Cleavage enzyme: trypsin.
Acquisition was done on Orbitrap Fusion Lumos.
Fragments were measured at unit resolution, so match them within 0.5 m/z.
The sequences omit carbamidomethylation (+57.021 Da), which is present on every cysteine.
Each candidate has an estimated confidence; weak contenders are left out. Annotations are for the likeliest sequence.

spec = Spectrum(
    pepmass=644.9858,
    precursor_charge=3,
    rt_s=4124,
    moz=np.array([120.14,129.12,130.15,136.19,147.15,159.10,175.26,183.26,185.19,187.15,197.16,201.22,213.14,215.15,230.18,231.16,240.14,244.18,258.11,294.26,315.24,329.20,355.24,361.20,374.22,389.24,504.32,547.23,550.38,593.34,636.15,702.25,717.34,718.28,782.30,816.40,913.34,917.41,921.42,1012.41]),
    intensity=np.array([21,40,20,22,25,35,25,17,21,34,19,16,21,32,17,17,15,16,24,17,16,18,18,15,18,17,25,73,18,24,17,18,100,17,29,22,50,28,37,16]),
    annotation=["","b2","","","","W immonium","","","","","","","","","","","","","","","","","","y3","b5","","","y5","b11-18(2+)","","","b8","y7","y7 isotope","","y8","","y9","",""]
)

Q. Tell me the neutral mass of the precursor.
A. Take the m/z, subtract 1.00728, multiply what remains by 3, and you get 1931.936 Da.

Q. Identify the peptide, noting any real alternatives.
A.
- AGSSANDVWQTVAVGESVR: high

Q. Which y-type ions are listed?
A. y3, y5, y7, y8 and y9.

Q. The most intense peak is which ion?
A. mz=717.34; ion=y7; description=the last 7 residues (AVGESVR), charge 1+

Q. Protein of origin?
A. Putative major capsid protein (SPN3US_0075, G5DEG8), residues 25 to 43.